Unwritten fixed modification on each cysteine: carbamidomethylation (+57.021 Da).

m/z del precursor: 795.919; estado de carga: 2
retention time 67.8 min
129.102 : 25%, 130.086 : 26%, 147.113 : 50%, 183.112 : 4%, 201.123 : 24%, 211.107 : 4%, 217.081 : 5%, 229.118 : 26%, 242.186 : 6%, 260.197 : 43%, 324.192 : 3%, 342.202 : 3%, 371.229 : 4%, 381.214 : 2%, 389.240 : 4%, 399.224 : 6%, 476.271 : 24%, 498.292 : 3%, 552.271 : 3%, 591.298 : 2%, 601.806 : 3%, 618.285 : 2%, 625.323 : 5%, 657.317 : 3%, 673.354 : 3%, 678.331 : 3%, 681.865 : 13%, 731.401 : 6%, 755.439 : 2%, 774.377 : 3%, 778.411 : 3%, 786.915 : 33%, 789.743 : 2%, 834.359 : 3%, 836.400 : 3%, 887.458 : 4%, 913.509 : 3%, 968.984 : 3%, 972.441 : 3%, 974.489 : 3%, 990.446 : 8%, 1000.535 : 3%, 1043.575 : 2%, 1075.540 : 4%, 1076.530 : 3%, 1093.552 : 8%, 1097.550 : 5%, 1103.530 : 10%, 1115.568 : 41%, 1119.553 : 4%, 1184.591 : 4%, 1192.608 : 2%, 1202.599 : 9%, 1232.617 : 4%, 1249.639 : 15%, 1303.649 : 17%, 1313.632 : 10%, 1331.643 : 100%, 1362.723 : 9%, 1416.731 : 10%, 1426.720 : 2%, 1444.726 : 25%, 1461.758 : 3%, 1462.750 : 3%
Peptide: EVLGVTRSASDSEIK
Match confidence: 99%
Also possible: -
Formula: C66H115N19O26
Calculated monoisotopic mass: 1589.8261 Da
Matched intensity: 91%
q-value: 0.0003
Species: Trichoplusia ni
Termini: one end was not made by the enzyme
Assigned peaks: 129.102 [y1-H2O], 130.086 [y1-NH3], 147.113 [y1], 201.123 [a2], 211.107 [b2-H2O], 217.081 [internal-SE], 229.118 [b2], 242.186 [y2-H2O], 260.197 [y2], 324.192 [b3-H2O], 342.202 [b3], 371.229 [y3-H2O], 381.214 [b4-H2O], 389.240 [y3], 399.224 [b4], 476.271 [y4], 498.292 [b5], 591.298 [y5], 601.806 [b12(2+)], 625.323 [y12(2+)], 657.317 [b13-H2O(2+)], 673.354 [y13-NH3(2+)], 678.331 [y6], 681.865 [y13(2+)], 731.401 [y14(2+)], 755.439 [b7], 786.915 [precursor-H2O(2+)], 836.400 [y8], 913.509 [b9], 974.489 [y9-H2O], 1000.535 [b10], 1075.540 [y10-H2O], 1076.530 [y10-NH3], 1093.552 [y10], 1097.550 [b11-H2O], 1115.568 [b11], 1184.591 [b12-H2O], 1192.608 [y11], 1202.599 [b12], 1232.617 [y12-NH3], 1249.639 [y12], 1303.649 [a13], 1313.632 [b13-H2O], 1331.643 [b13], 1362.723 [y13], 1416.731 [a14], 1426.720 [b14-H2O], 1444.726 [b14]

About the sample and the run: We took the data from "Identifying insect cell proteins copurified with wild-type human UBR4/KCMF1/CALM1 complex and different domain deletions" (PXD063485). Organism of origin: Trichoplusia ni. Recorded for this sample: strain: High Five cells; material: purified recombinant human UBR4/KCMF1/CALM1 complex with copurified insect proteins; extract: HisTrap affinity and size-exclusion purification. Proteins were cut into peptides with trypsin. Instrument: Orbitrap Exploris 480; fragmentation: HCD.